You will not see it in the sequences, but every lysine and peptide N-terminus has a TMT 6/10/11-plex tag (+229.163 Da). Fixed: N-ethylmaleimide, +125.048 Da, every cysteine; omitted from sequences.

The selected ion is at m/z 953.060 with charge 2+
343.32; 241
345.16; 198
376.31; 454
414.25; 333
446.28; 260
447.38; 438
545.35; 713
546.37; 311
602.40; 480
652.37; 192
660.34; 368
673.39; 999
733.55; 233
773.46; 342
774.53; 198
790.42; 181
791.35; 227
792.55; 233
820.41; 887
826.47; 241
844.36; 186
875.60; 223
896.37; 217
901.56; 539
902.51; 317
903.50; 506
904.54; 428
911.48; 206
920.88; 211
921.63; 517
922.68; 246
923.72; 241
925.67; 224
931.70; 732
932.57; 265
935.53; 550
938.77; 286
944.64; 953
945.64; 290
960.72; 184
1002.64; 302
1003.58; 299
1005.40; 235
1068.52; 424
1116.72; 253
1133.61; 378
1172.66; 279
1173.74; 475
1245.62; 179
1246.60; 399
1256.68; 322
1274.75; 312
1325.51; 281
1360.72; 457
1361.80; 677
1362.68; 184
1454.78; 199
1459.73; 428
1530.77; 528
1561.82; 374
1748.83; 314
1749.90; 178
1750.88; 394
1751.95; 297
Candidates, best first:
#1 DTVSTGLTGALNVAK (0.99)
Molecular formula: C77[13C]8H147N19[15N]2O27
Monoisotopic mass: 1904.0984 Da
Bonds covered: 11 of 14
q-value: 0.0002
Precursor neutral mass: 1904.105 Da
Order taken from the database: S4-T5, G9-A10, N12-V13
What each peak is:
- 545.35: b3
- 901.56: y7
- 903.50: b7
- 1360.72: y12
- 376.31: y1
- 447.38: y2
- 1459.73: y13
- 660.34: y4
- 773.46: y5
- 902.51: y7+i
- 1002.64: y8
- 1172.66: y10
- 446.28: b2
- 826.47: y6-H2O
- 733.55: b5
- 345.16: b1
- 774.53: y5+i
- 790.42: b6
- 1245.62: b11

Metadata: The sample was taken from Mus musculus. The sample was digested using trypsin. Fragmentation: CID; instrument: LTQ Orbitrap Velos. Low-resolution MS/MS; allow 0.5 m/z on fragment masses.